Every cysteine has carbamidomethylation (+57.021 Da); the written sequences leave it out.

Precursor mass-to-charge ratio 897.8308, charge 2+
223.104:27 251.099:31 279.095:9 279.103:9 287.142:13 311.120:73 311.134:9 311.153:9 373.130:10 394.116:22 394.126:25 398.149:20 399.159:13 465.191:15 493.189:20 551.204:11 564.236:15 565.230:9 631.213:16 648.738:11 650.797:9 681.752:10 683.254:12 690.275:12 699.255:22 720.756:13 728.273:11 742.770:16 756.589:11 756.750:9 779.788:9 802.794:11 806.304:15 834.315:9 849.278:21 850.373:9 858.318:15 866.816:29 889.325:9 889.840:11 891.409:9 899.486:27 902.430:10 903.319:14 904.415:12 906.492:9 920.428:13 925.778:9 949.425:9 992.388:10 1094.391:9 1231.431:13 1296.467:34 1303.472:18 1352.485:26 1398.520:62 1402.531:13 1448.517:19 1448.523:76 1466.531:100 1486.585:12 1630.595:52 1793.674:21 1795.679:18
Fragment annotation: {"a2": 251.099, "b2": 279.095, "y2": 311.120, "b3": 394.126, "y3": 398.149, "a4": 465.191, "b4": 493.189, "b5": 564.236, "b11++": 648.738, "y6-H2O": 683.254, "b12++": 699.255, "b13++": 742.770, "precursor-NH3++": 889.325, "b9": 1094.391, "y10": 1231.431, "b11": 1296.467, "b13-H2O": 1466.531}
Best candidate: DYDVAYHDDSDTSYE
ID confidence: secure, 99%
Modifications: none
Chemical formula: C76H99N17O34
Calculated mass: 1793.6540 Da
Error: -3.9 ppm
Cleavages seen: 8 of 14
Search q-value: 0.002
Source protein: Nucleotidyltransferase family protein (CCNA_03330, A0A0H3CBB4)
Species: Caulobacter vibrioides
Precursor neutral mass: 1793.647 Da
Specificity: one end was not made by the enzyme

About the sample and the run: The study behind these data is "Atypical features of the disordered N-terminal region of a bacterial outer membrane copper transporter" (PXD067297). Species sampled: Caulobacter vibrioides NA1000. Experimental condition: strain: NA1000; medium: PYE. Proteolysis was carried out with trypsin. Source instrument: timsTOF Pro.